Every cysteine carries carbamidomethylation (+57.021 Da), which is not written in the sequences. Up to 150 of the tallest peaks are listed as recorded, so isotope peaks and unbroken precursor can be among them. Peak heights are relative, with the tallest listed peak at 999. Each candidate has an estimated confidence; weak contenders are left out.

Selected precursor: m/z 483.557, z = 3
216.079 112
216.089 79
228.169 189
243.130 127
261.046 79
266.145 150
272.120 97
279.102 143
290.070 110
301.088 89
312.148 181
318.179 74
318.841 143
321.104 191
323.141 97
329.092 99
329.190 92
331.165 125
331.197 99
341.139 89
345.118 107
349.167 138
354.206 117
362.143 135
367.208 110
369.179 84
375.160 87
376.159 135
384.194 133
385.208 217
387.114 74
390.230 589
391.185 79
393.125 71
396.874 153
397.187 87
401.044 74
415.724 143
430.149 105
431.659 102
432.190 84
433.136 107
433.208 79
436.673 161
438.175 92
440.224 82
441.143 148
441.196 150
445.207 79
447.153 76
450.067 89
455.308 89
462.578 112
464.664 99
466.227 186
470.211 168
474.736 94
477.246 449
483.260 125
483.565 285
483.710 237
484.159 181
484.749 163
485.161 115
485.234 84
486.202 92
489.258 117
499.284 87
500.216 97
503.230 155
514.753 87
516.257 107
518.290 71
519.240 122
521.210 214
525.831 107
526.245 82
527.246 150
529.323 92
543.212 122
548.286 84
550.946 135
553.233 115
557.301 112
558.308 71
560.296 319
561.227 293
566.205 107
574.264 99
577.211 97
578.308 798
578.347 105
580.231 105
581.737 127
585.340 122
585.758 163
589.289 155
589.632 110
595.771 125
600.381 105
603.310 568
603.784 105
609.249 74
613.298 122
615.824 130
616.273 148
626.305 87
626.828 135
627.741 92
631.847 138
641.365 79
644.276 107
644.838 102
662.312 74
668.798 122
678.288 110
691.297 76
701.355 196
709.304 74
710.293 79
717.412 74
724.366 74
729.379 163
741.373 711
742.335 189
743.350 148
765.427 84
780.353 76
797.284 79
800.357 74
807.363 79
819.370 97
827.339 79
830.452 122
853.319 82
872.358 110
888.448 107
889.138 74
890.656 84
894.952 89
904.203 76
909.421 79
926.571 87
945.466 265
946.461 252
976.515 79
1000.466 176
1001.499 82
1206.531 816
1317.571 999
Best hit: LECTGFYTSKDK, 0.99
Formula: C63H97N15O22S | Explained intensity: 26% | Bond coverage: 6 of 11
Annotation: {"1317.57": "y11-18", "1206.53": "y10", "578.31": "y5", "741.37": "y6", "390.23": "y3", "560.30": "y5-18", "561.23": "b5", "945.47": "y8", "585.76": "b10-17^2", "243.13": "b2", "543.21": "b5-18", "888.45": "y7", "603.78": "y10^2", "486.20": "b4-18", "375.16": "a3", "514.75": "y9-18^2"}

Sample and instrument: The protein sample was treated with trypsin for digestion.